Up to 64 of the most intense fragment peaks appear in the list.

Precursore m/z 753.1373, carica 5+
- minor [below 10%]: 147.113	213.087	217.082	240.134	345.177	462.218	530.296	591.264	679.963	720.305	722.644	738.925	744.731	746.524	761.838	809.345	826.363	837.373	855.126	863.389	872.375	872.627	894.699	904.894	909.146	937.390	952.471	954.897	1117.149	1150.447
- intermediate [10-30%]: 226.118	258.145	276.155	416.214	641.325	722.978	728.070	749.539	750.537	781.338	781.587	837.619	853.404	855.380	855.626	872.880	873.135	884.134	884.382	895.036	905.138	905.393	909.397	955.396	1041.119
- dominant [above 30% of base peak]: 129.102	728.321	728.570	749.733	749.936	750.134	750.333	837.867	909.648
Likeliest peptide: KTDAPQPDVKEEEEEKEEEKDKGDEEEEGEEK
Confidence: highly likely
Formula: C153H241N39O71; Monoisotopic mass: 3760.6447 Da; Error: +1.5 ppm; Explained intensity: 51%; Organism: Homo sapiens; Precursor neutral mass: 3760.650 Da; Stretches of unproven order: K1-D3, P5-Q6, P7-D8, E17-K22, G23-E26, G29-E30
Labelled peaks:
mz,ion
129.102,y1-H2O
147.113,y1
258.145,y2-H2O
276.155,y2
345.177,b3
416.214,b4
462.218,y4
591.264,y5
641.325,b6
720.305,y6
722.644,y18+++
722.978,y18+++ isotope
749.539,p-H2O^5
749.733,p-NH3^5
749.936,p-NH3^5 isotope
750.134,p-NH3^5 2nd isotope
750.333,p-NH3^5 3rd isotope
853.404,b8
863.389,b15++
894.699,y22+++
895.036,y22+++ isotope
937.390,y23+++
952.471,b9
954.897,y16++
955.396,y16++ isotope
1041.119,y26+++
1150.447,y10

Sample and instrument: The specimen is from Homo sapiens. Cleaved with trypsin. Fragmented using HCD.